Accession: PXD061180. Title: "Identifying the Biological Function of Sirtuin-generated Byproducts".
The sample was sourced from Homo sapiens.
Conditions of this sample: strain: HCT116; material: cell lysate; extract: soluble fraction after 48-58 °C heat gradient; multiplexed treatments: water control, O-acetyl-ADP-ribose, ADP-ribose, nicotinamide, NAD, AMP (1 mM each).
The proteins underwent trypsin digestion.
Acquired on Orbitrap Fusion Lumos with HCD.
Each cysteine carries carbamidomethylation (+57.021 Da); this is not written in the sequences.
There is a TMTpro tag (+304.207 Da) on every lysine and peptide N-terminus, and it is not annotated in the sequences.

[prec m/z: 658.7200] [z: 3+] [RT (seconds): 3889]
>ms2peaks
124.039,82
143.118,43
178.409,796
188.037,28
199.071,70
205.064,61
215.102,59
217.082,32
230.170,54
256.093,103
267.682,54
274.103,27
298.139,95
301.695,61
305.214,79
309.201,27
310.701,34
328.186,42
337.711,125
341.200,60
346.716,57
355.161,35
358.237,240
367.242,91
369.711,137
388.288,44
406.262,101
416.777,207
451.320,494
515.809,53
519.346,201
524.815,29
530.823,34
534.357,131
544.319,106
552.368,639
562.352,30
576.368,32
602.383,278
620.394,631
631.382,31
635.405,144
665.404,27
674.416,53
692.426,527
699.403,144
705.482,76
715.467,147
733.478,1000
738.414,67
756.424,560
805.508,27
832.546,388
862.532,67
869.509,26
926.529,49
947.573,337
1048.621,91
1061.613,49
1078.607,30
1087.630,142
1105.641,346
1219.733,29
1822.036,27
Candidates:
#1 TLTIVDTGIGM(+15.99)TK (prob. 0.50)
#2 TLTLVDTGIGM(+15.99)TK (prob. 0.50)
The sequence fits with Ile and with Leu.
Neutral mass: 1973.138 Da
Marked peaks (first sequence):
| m/z | ion |
|---|---|
| 199.071 | int(DT-H2O) |
| 205.064 | int(GM(+15.99)) |
| 215.102 | int(VD) |
| 217.082 | int(DT) |
| 256.093 | int(DTG-H2O) |
| 267.682 | y2-H2O++ |
| 274.103 | int(DTG) |
| 305.214 | intact tag |
| 328.186 | int(IVD) |
| 341.200 | y3-H2O++ |
| 369.711 | y4-H2O++ |
| 406.262 | b1 |
| 451.320 | y1 |
| 519.346 | b2 |
| 534.357 | y2-H2O |
| 552.368 | y2 |
| 602.383 | b3-H2O |
| 620.394 | b3 |
| 635.405 | y3-CH4SO |
| 692.426 | y4-CH4SO |
| 699.403 | y3 |
| 705.482 | a4 |
| 715.467 | b4-H2O |
| 733.478 | b4 |
| 738.414 | y4-H2O |
| 756.424 | y4 |
| 805.508 | y5-CH4SO |
| 832.546 | b5 |
| 862.532 | y6-CH4SO |
| 869.509 | y5 |
| 926.529 | y6 |
| 947.573 | b6 |
| 1048.621 | b7 |
| 1078.607 | y8-CH4SO |
| 1087.630 | b8-H2O |
| 1105.641 | b8 |